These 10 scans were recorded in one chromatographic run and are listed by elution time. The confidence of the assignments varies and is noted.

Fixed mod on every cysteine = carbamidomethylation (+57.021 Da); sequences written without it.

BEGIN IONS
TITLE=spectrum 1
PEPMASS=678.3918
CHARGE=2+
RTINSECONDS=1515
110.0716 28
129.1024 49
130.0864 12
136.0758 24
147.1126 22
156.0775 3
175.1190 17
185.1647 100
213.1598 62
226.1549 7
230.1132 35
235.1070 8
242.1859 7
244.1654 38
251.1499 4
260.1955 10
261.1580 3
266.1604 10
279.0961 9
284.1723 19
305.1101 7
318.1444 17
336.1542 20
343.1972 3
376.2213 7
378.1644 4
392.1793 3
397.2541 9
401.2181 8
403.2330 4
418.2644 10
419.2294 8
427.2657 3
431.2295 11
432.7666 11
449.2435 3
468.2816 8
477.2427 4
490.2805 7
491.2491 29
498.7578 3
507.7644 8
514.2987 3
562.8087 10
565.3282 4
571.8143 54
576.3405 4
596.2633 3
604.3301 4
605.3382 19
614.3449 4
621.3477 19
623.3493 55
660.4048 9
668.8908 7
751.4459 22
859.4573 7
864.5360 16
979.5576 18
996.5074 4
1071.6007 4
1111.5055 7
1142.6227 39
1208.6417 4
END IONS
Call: LVYDIKPEIHK with an M+1 precursor
Assignment confidence: 0.99
Fragment assignments: {"a2": 185.1647, "b2": 213.1598, "y5": 623.3493, "y9^2": 571.8143, "y1-H2O": 129.1024, "y9": 1142.6227, "b4": 491.2491, "immonium H": 110.0716, "immonium Y": 136.0758, "y1": 147.1126, "y6": 751.4459, "y2": 284.1723, "y10^2": 621.3477, "y5-H2O": 605.3382, "y8": 979.5576, "y7": 864.5360, "y1-NH3": 130.0864, "y7^2": 432.7666, "y2-H2O": 266.1604, "y9-H2O^2": 562.8087, "int. YD": 279.0961, "y3": 397.2541, "int. IKPE": 468.2816, "y8^2": 490.2805, "int. IK": 242.1859, "int. KP": 226.1549, "p-H2O^2": 668.8908, "b3": 376.2213, "a5": 576.3405, "int. PEIH": 477.2427, "b9": 1071.6007, "int. IH": 251.1499, "int. VYD": 378.1644, "b5": 604.3301, "int. YDI": 392.1793}

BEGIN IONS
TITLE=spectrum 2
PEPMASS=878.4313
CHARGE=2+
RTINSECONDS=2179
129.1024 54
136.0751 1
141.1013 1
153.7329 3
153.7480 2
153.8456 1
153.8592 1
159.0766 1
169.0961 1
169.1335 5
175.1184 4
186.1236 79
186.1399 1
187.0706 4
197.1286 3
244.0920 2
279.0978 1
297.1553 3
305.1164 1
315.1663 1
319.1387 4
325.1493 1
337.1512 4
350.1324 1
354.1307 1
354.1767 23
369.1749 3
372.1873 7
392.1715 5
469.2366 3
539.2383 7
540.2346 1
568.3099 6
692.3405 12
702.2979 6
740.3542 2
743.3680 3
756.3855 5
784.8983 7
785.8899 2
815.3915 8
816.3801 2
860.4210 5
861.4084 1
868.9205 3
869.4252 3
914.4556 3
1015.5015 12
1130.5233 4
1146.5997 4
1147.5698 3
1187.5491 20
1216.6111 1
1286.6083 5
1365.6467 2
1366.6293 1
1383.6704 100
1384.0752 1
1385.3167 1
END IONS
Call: GEGKPVGDTVLYFGCR with an M+1 precursor
Assignment confidence: 0.99
Fragment assignments: {"y12": 1383.6704, "int. GK": 186.1236, "b4-H2O": 354.1767, "y10": 1187.5491, "y12^2": 692.3405, "y8": 1015.5015, "y6": 815.3915, "b4": 372.1873, "y4": 539.2383, "y14^2": 784.8983, "y5": 702.2979, "b6": 568.3099, "y13^2": 756.3855, "y11": 1286.6083, "y3": 392.1715, "int. PV-CO": 169.1335, "y1": 175.1184, "b2": 187.0706, "y9": 1130.5233, "p-NH3^2": 869.4252, "b5": 469.2366, "int. PVGD": 369.1749, "y7": 914.4556, "int. EGK-H2O": 297.1553, "int. PV": 197.1286, "p-H2O^2": 868.9205, "b8": 740.3542, "y12-H2O": 1365.6467, "b3": 244.0920, "b12": 1216.6111, "y12-NH3": 1366.6293, "int. EGK": 315.1663, "immonium Y": 136.0751, "a2": 159.0766}

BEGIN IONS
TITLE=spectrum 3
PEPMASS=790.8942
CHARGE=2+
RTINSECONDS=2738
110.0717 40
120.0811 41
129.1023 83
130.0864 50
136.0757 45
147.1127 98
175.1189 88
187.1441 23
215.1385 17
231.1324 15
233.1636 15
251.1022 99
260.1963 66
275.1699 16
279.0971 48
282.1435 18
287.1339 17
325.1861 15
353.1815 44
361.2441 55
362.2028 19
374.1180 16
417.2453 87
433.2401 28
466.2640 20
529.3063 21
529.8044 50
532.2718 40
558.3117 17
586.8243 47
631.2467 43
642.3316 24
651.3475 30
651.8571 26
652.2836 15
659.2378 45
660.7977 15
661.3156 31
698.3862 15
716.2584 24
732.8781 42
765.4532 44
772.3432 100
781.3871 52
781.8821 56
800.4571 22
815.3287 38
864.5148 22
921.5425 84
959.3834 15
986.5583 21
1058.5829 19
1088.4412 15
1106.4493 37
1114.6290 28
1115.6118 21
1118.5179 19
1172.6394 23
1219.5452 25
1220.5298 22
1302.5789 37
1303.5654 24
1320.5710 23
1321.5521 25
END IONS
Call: DYEGGHGVGSFLTLK with an M+1 precursor
Assignment confidence: 0.99
Fragment assignments: {"a2": 251.1022, "y1": 147.1127, "y9": 921.5425, "y1-H2O": 129.1023, "y2": 260.1963, "p-NH3^2": 781.8821, "y3": 361.2441, "p-H2O^2": 781.3871, "y1-NH3": 130.0864, "y10^2": 529.8044, "b2": 279.0971, "y12^2": 586.8243, "b6": 659.2378, "immonium Y": 136.0757, "y7": 765.4532, "a6": 631.2467, "y14^2": 732.8781, "immonium F": 120.0811, "immonium H": 110.0717, "b8": 815.3287, "b11": 1106.4493, "b13-H2O": 1302.5789, "y13^2": 651.3475, "b12": 1219.5452, "b7": 716.2584, "y13-H2O^2": 642.3316, "b13": 1320.5710, "y12": 1172.6394, "int. LT-CO": 187.1441, "y8": 864.5148, "y11": 1115.6118, "y10": 1058.5829, "int. LT": 215.1385, "y11^2": 558.3117, "b11-H2O": 1088.4412, "b10": 959.3834, "b13^2": 660.7977}

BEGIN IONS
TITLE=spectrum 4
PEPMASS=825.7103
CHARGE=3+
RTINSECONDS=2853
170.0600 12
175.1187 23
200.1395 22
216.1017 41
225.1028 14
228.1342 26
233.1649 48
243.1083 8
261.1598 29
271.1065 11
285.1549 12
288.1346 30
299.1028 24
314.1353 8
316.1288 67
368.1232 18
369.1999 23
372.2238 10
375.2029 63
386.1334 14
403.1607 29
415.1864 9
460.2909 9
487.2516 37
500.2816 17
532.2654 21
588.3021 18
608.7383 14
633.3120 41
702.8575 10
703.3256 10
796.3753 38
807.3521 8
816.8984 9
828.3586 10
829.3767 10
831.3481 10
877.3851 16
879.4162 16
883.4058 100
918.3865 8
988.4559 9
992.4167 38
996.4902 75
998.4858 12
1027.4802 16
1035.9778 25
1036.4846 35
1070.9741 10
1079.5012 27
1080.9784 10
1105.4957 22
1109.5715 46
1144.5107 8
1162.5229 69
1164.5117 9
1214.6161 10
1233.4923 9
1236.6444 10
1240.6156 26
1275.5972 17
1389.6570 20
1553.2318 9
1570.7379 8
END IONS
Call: WESPSETSSNQMLLSYTYGHR with an M+2 precursor
Assignment confidence: 0.99
Fragment assignments: {"y7": 883.4058, "y8": 996.4902, "b2": 316.1288, "y9": 1109.5715, "y5": 633.3120, "y6": 796.3753, "y18^2 M+1": 1036.4846, "a2": 288.1346, "b3": 403.1607, "y19^2": 1079.5012, "y10": 1240.6156, "y18^2": 1035.9778, "y3": 369.1999, "y1": 175.1187, "y4": 532.2654, "y15^2": 879.4162, "y19-NH3^2": 1070.9741, "b11": 1233.4923, "int. NQ": 243.1083, "int. ESP": 314.1353}

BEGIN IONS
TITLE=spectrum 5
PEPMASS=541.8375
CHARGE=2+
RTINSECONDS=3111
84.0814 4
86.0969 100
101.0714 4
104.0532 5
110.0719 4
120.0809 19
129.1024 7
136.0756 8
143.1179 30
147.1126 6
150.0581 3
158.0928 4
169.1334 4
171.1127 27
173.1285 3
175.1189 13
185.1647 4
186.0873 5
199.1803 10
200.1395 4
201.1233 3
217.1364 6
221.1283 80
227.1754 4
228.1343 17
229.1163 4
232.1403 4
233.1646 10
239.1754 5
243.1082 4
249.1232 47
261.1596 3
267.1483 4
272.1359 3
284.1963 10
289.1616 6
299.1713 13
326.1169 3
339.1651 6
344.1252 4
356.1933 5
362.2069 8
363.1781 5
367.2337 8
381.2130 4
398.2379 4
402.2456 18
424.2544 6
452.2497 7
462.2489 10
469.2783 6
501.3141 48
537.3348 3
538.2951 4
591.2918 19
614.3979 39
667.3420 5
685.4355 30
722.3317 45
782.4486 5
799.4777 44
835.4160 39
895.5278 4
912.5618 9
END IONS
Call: GLLNALVINR
Assignment confidence: 0.75
Other candidates: none of these, probability 0.25
Fragment assignments: {"immonium L/I": 86.0969, "y4": 501.3141, "y7": 799.4777, "y5": 614.3979, "y6": 685.4355, "a2": 143.1179, "b2": 171.1127, "y3": 402.2456, "int. LN": 228.1343, "int. LNA": 299.1713, "y1": 175.1189, "b3": 284.1963, "int. LL-CO": 199.1803, "y8": 912.5618, "b5-NH3": 452.2497, "b5": 469.2783, "y2": 289.1616, "int. NA": 186.0873, "y7-NH3": 782.4486, "int. LL": 227.1754, "b4-NH3": 381.2130, "y8-NH3": 895.5278, "int. LN-CO": 200.1395, "y1-NH3": 158.0928, "b4": 398.2379, "y2-NH3": 272.1359}

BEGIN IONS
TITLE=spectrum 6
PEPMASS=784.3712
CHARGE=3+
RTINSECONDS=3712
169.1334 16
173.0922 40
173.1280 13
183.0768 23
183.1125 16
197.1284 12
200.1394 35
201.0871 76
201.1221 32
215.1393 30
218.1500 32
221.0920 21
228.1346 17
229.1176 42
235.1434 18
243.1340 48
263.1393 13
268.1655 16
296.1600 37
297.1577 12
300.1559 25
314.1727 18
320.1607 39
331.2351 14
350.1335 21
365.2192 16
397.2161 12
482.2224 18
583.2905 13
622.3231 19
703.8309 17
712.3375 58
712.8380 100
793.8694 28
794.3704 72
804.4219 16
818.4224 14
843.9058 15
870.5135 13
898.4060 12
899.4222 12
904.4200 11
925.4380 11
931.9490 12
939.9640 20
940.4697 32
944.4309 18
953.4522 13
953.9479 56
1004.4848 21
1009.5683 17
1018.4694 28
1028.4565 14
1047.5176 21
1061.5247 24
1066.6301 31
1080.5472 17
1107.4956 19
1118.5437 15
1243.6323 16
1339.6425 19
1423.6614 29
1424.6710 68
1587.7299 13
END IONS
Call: EALEGYVYPN[+0.9840]GKEWESMFAK with an M+2 precursor
Assignment confidence: 0.90
Fragment assignments: {"y12^2": 712.8380, "b2": 201.0871, "y13^2": 794.3704, "y12": 1424.6710, "y6": 712.3375, "y16^2": 953.9479, "int. LE": 243.1340, "a2": 173.0922, "int. GYV": 320.1607, "b3-H2O": 296.1600, "y2-H2O": 200.1394, "y2-NH3": 201.1221, "y2": 218.1500, "int. LE-CO": 215.1393, "y17^2": 1018.4694, "int. LEG": 300.1559, "b2-H2O": 183.0768, "b9-H2O": 1004.4848, "int. GY": 221.0920, "b3": 314.1727, "b5-H2O": 482.2224, "y12-H2O^2": 703.8309, "y3": 365.2192, "y3^2": 183.1125, "y14^2": 843.9058, "y5": 583.2905, "y13": 1587.7299, "int. YV": 263.1393, "y7": 898.4060, "b8": 925.4380}

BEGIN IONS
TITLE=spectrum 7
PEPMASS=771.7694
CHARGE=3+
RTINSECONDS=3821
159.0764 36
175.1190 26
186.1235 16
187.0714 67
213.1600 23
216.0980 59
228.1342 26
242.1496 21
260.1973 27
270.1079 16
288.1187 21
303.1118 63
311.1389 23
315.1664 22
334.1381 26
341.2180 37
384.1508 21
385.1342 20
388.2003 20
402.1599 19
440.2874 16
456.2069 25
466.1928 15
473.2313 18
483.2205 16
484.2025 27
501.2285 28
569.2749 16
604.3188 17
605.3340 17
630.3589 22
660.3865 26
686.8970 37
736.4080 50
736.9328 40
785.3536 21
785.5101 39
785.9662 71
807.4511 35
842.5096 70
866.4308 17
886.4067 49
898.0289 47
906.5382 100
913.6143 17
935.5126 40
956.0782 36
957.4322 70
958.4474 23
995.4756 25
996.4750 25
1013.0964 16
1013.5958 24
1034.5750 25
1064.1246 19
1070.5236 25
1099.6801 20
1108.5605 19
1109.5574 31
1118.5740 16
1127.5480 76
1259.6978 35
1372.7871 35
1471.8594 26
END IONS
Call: GETNVQLVVLCADKPTLTLLK with an M+1 precursor
Assignment confidence: 0.99
Fragment assignments: {"y16^2": 906.5382, "y14^2": 785.9662, "y15^2": 842.5096, "b2": 187.0714, "int. TN": 216.0980, "y16-NH3^2": 898.0289, "y7": 785.5101, "int. VQL": 341.2180, "y12^2": 686.8970, "a2": 159.0764, "y17^2": 956.0782, "y11": 1259.6978, "y12": 1372.7871, "b5": 501.2285, "b5-NH3": 484.2025, "y2": 260.1973, "y13": 1471.8594, "int. VQ": 228.1342, "y18^2 M+1": 1013.5958, "int. LV": 213.1600, "int. TNV": 315.1664, "y11^2": 630.3589, "int. QL": 242.1496, "b3": 288.1187, "b4-H2O": 384.1508, "y10": 1099.6801, "b4-NH3": 385.1342, "b4": 402.1599, "y8": 913.6143, "b3-H2O": 270.1079, "int. VQLV": 440.2874, "y18^2": 1013.0964, "b5-H2O": 483.2205}

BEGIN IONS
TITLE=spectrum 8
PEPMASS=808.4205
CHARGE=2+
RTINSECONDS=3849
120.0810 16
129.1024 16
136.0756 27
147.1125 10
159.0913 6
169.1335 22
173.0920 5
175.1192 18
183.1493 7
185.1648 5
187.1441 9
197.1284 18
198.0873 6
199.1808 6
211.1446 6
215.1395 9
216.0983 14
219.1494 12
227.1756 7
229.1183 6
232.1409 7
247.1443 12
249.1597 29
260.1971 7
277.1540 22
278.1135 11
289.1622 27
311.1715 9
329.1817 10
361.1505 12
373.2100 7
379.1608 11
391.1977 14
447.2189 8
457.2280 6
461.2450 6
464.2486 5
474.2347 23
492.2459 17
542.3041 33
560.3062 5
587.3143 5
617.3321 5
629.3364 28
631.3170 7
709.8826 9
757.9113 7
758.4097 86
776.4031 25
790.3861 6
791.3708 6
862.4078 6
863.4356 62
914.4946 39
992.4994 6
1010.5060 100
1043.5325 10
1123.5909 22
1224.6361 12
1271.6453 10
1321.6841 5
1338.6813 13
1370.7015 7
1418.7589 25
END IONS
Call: IYNTLFSFSPGGVGR with an M+1 precursor
Assignment confidence: 0.99
Fragment assignments: {"y10": 1010.5060, "y9": 863.4356, "y6": 542.3041, "a2": 249.1597, "y7": 629.3364, "immonium Y": 136.0756, "y8": 776.4031, "b4-H2O": 474.2347, "y11": 1123.5909, "b2": 277.1540, "y1": 175.1192, "int. TL-H2O": 197.1284, "b4": 492.2459, "immonium F": 120.0810, "b3": 391.1977, "int. NT": 216.0983, "y13": 1338.6813, "y12": 1224.6361, "int. YNT-H2O": 361.1505, "int. YNT": 379.1608, "int. YN": 278.1135, "int. NTL": 329.1817, "int. TL": 215.1395, "int. TL-CO": 187.1441, "int. PGGV": 311.1715, "y2": 232.1409, "int. NT-H2O": 198.0873, "y10-H2O": 992.4994, "a4": 464.2486, "b5-H2O": 587.3143}

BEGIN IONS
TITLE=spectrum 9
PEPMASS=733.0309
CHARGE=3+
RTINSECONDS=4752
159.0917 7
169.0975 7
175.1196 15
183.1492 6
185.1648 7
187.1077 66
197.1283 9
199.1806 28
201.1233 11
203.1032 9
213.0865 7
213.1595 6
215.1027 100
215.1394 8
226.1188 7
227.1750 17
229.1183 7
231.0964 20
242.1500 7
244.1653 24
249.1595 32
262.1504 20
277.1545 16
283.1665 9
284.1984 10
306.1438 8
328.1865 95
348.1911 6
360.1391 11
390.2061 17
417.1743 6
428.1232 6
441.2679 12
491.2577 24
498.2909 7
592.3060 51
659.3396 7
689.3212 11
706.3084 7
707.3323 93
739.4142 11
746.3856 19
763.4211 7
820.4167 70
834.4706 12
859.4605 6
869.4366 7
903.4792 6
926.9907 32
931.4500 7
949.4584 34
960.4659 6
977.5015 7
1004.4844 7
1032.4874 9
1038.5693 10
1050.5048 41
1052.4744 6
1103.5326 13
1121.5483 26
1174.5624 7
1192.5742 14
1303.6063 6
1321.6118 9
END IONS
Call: DVLLGFTEEAATELDTTQSR with an M+1 precursor
Assignment confidence: 0.99
Fragment assignments: {"b2": 215.1027, "b3": 328.1865, "y6": 707.3323, "y7": 820.4167, "a2": 187.1077, "y5": 592.3060, "y9": 1050.5048, "y8": 949.4584, "int. LL-CO": 199.1806, "y10": 1121.5483, "y4": 491.2577, "int. TE": 231.0964, "y2": 262.1504, "int. LL": 227.1750, "y3": 390.2061, "y1": 175.1196, "y11": 1192.5742, "y10-H2O": 1103.5326, "b4": 441.2679, "y6-H2O": 689.3212, "int. TEE": 360.1391, "int. LD-CO": 201.1233, "int. LLG": 284.1984, "y12": 1321.6118, "int. TT": 203.1032, "y9-H2O": 1032.4874, "int. GFT": 306.1438, "int. LD": 229.1183, "y11-H2O": 1174.5624, "int. TE-H2O": 213.0865, "int. VL-CO": 185.1648, "b5": 498.2909, "b9": 1004.4844, "y8-H2O": 931.4500, "int. VL": 213.1595, "y12-H2O": 1303.6063}

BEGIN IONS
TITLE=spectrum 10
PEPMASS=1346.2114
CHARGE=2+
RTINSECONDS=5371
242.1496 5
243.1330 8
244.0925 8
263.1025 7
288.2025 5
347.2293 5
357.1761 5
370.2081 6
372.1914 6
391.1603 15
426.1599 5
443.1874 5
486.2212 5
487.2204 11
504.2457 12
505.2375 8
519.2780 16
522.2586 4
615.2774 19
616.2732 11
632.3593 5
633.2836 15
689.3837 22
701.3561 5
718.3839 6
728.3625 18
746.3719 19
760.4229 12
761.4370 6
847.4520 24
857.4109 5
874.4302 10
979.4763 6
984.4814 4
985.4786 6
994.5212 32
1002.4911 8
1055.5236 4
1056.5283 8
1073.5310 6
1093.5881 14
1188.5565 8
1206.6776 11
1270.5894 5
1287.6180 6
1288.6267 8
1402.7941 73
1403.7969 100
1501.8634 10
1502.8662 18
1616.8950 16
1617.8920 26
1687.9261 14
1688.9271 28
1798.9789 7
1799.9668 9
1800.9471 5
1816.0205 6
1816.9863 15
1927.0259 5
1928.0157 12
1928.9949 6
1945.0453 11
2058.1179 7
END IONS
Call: ELFDQLQQADVPVLVFSAGLGDTVK with an M+2 precursor
Assignment confidence: 0.99
Fragment assignments: {"y14 M+1": 1403.7969, "y14": 1402.7941, "y10": 994.5212, "y17 M+1": 1688.9271, "y16 M+1": 1617.8920, "y9": 847.4520, "y7": 689.3837, "b5-H2O": 615.2774, "b6": 746.3719, "b6-H2O": 728.3625, "y15 M+1": 1502.8662, "y5": 519.2780, "y16": 1616.8950, "b5": 633.2836, "int. FDQ": 391.1603, "y11": 1093.5881, "y17": 1687.9261, "int. LFDQ": 504.2457, "y8": 760.4229, "y19-NH3 M+1": 1928.0157, "y12": 1206.6776, "b4-H2O": 487.2204, "b7": 874.4302, "y15": 1501.8634, "b9-H2O M+1": 1056.5283, "int. DQ": 244.0925, "b11 M+1": 1288.6267, "b8": 1002.4911, "b2": 243.1330, "b10": 1188.5565, "int. FD": 263.1025, "b8-H2O M+1": 985.4786, "b9": 1073.5310, "b3-H2O": 372.1914, "b11": 1287.6180, "int. QLQ": 370.2081, "int. QQAD": 443.1874, "b11-NH3": 1270.5894, "y19-NH3": 1927.0259, "int. QL": 242.1496, "b7-NH3": 857.4109, "y6": 632.3593, "int. DQL": 357.1761, "y3": 347.2293, "b9-H2O": 1055.5236, "b8-H2O": 984.4814}

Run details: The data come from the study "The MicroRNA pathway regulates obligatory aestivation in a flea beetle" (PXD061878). The sample was prepared from Psylliodes chrysocephalus. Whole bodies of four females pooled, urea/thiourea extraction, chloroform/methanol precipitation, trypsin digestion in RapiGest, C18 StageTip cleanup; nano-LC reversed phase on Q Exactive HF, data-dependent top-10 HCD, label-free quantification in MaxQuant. Sample details: material: whole body, adult females (pool of 4). Digestion enzyme: trypsin. How were the ions fragmented? By HCD.